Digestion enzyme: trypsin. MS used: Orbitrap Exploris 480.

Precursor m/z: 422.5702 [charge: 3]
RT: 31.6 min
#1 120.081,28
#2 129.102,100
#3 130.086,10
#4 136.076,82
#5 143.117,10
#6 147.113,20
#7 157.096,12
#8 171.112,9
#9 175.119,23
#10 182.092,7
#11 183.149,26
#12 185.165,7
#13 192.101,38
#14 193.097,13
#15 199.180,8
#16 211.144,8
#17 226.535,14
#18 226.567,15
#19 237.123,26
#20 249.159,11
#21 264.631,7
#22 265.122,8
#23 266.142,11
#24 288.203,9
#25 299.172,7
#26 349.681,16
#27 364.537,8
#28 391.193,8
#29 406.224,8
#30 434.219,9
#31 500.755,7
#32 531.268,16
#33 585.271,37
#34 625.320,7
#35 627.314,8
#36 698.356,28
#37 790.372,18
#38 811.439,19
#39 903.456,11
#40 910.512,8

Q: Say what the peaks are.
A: 175.119 (y1 +R); 391.193 (y3 +SE); 264.631 (y4^2 +H); 585.271 (y5 +G); 698.356 (y6 +I); 349.681 (y6^2); 811.439 (y7 +I); 406.224 (y7^2); 910.512 (y8 +V); 157.096 (b2 +GV); 129.102 (a2); 299.172 (internal VQA)

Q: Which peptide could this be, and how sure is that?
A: GVQAVIIGHSER
Probability correct: 99%

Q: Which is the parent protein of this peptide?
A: Triosephosphate isomerase (tpiA, H9UA75), residues 76 to 87.

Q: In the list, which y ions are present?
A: y1, y3, y4, y5, y6, y7 and y8.